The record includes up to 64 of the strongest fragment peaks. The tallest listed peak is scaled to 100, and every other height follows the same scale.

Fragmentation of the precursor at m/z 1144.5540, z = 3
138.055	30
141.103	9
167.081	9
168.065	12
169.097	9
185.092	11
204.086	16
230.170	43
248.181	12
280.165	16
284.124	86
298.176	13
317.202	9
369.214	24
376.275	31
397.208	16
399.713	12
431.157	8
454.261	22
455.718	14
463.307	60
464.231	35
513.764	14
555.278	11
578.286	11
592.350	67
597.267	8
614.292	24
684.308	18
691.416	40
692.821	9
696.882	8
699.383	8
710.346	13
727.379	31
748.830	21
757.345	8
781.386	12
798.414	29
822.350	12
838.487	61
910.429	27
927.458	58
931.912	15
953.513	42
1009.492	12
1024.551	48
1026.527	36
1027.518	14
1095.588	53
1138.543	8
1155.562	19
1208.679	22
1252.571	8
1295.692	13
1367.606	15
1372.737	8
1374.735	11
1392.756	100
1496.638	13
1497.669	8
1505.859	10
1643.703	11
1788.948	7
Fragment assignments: 376.28 (y1), 463.31 (y2), 592.35 (y3), 691.42 (y4), 838.49 (y5), 953.51 (y6), 1024.55 (y7), 1095.59 (y8), 1208.68 (y9), 1295.69 (y10), 1392.76 (y11), 696.88 (y11++), 1505.86 (y12), 1788.95 (y15), 317.20 (b1), 454.26 (b2), 614.29 (b3), 727.38 (b4), 798.41 (b5), 399.71 (b5++), 927.46 (b6), 464.23 (b6++), 1026.53 (b7), 513.76 (b7++), 1155.56 (b8), 578.29 (b8++), 1252.57 (b9), 1367.61 (b10), 684.31 (b10++), 1496.64 (b11), 748.83 (b11++), 1643.70 (b12), 822.35 (b12++), 1374.74 (y11-H2O), 699.38 (a4), 1138.54 (precursor-H2O+++), 141.10 (int(PA-CO)), 167.08 (int(PS-H2O)), 169.10 (int(PA)), 185.09 (int(PS)), 280.17 (int(LPS-H2O)), 284.12 (int(PAD)), 298.18 (int(LPS)), 369.21 (int(PSLA)), 397.21 (int(PADL)), 431.16 (int(M(+15.99)PAD)), 555.28 (int(PSLAAD)), 230.17 (intact tag)
ID: (+229.16)-SHC(+57.02)IAEVEN(-17.03)DEM(+15.99)PADLPSLAADFVESK(+229.16)
Estimated probability: 75%

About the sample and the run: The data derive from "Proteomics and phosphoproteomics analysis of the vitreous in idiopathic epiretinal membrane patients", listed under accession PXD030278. Sample: Homo sapiens. Conditions of this sample: material: vitreous humor. Proteins were digested with trypsin. Run on Orbitrap Exploris 480, fragmented with HCD.